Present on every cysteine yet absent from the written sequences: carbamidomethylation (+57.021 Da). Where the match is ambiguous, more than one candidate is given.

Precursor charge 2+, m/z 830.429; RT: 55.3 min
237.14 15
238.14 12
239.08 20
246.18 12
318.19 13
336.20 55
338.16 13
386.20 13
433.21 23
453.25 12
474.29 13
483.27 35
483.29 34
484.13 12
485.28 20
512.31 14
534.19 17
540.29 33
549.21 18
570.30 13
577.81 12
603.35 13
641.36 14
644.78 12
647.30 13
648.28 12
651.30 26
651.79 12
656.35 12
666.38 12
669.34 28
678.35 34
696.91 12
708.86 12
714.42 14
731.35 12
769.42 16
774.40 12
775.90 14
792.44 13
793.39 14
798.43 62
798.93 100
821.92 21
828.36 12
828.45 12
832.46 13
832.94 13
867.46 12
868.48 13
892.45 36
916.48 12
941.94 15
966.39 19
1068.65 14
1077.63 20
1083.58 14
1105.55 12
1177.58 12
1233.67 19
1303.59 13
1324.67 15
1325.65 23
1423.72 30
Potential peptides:
- HVVFGEVVDGM[+15.9949]DIVK (prob. 50%)
- HVVFGEVVDGM[+15.9949]DLVK (prob. 50%)
I/L variants: identical fragment masses.
Measured neutral mass: 1658.843 Da
Marked peaks, assuming the first: 246.18 = y2 | 318.19 = b3-H2O | 336.20 = b3 | 474.29 = y4 | 483.27 = b4 | 540.29 = b5 | 651.30 = b12++ | 669.34 = b6 | 678.35 = y6 | 793.39 = y7 | 798.43 = parent-CH4SO++ | 798.93 = parent-CH4SO++ isotope | 821.92 = parent-NH3++ | 828.45 = y8-CH4SO | 867.46 = b8 | 892.45 = y8 | 1177.58 = y11 | 1324.67 = y12 | 1423.72 = y13

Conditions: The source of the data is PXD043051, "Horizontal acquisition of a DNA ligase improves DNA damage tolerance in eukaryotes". Sample species: Adineta vaga. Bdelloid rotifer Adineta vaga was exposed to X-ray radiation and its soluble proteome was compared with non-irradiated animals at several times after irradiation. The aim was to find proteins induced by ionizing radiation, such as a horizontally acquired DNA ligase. Sample details: material: whole animal soluble protein extract. Proteolysis was carried out with trypsin. Note that the instrument was timsTOF Pro.